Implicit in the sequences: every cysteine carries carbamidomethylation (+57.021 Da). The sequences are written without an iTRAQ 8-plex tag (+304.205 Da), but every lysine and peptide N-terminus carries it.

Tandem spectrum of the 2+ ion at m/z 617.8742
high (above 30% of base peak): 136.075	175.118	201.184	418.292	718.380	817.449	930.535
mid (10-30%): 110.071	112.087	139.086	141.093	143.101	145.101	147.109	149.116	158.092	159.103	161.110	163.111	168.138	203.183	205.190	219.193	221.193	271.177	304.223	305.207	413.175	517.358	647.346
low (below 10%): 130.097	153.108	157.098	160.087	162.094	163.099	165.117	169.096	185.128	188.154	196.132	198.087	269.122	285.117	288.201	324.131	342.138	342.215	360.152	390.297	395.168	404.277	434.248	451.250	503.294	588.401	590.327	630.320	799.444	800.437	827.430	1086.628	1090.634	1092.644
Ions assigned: 175.118 y1; 288.201 y2; 503.294 y5; 590.327 y6; 647.346 y7; 718.380 y8; 817.449 y9; 418.292 b1; 517.358 b2; 588.401 b3; 158.092 y1-NH3; 271.177 y2-NH3; 342.215 y3-NH3; 630.320 y7-NH3; 799.444 y9-H2O; 800.437 y9-NH3; 390.297 a1; 112.087 immonium R-NH3
Best hit: IVAGSGSALR
Confidence: firm, 99%
Modifications: only the fixed ones; Chemical formula: C46[13C]7H95N16[15N]O16; Calculated mass: 1233.7348 Da; Precursor mass error: -0.8 ppm; Explained intensity: 40%; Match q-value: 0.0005; Source protein: Clathrin heavy chain linker core motif domain-containing protein (PTTT1_LOCUS16091, A0A8J9S407); Measured neutral mass: 1233.734 Da

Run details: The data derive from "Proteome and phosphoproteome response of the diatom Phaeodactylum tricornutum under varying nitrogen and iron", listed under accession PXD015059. The biological source of the sample is Phaeodactylum tricornutum. The protease here was trypsin. The mass spectrometer used for acquisition was LTQ Orbitrap Velos.